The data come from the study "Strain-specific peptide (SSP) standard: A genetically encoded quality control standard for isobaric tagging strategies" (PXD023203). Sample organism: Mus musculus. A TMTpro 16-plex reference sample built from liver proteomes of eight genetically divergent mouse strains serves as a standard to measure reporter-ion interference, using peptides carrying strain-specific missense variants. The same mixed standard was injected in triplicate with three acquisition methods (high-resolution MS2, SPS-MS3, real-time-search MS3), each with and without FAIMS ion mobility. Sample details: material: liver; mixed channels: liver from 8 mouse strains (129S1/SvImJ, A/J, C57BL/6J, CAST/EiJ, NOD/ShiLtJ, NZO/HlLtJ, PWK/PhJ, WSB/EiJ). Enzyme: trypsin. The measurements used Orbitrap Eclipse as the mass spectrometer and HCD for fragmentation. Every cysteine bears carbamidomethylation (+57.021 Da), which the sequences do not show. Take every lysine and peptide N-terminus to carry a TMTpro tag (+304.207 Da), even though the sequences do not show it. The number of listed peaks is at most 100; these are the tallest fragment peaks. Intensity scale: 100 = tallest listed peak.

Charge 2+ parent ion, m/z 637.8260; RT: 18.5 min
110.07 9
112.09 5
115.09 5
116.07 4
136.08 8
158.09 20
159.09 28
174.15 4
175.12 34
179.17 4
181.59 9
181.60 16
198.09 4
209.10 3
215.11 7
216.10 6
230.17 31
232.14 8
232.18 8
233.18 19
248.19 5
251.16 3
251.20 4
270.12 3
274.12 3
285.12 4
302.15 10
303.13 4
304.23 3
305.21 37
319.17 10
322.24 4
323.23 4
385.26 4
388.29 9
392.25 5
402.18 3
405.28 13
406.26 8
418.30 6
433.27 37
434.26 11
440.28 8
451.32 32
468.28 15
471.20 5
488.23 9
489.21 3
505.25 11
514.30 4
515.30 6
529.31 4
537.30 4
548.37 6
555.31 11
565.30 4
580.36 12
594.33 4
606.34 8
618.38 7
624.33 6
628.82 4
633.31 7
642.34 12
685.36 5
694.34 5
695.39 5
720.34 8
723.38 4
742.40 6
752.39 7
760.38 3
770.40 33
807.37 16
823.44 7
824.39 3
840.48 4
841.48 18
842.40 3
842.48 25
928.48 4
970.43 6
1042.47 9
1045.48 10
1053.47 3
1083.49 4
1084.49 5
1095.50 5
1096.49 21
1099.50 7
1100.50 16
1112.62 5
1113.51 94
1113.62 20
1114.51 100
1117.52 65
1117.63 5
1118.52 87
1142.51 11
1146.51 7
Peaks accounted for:
175.12 → y1 +R
232.14 → y2 +G
319.17 → y3 +S
505.25 → y4 +W
633.31 → y5 +Q
720.34 → y6 +S
807.37 → y7 +S
468.28 → b1 +Y
555.31 → b2 +S
642.34 → b3 +S
770.40 → b4 +Q
158.09 → y1-NH3
215.11 → y2-NH3
302.15 → y3-NH3
488.23 → y4-NH3
537.30 → b2-H2O
624.33 → b3-H2O
752.39 → b4-H2O
440.28 → a1
742.40 → a4
628.82 → p-H2O++
285.12 → SSQ-H2O internal
303.13 → SSQ internal
402.18 → SQW internal
489.21 → SSQW internal
112.09 → imm. R-NH3
136.08 → imm. Y
159.09 → imm. W
305.21 → intact tag
Plausible peptides:
* YSSQWSGR [very high]
Mods: only the fixed ones; Chemical formula: C50[13C]7H84N14[15N]2O17; Bonds covered: 7 of 7; Source protein: 3-oxo-5-alpha-steroid 4-dehydrogenase 1 (Srd5a1, Q68FF9); Residues: 37-44; Order not fixed by the main ion series: none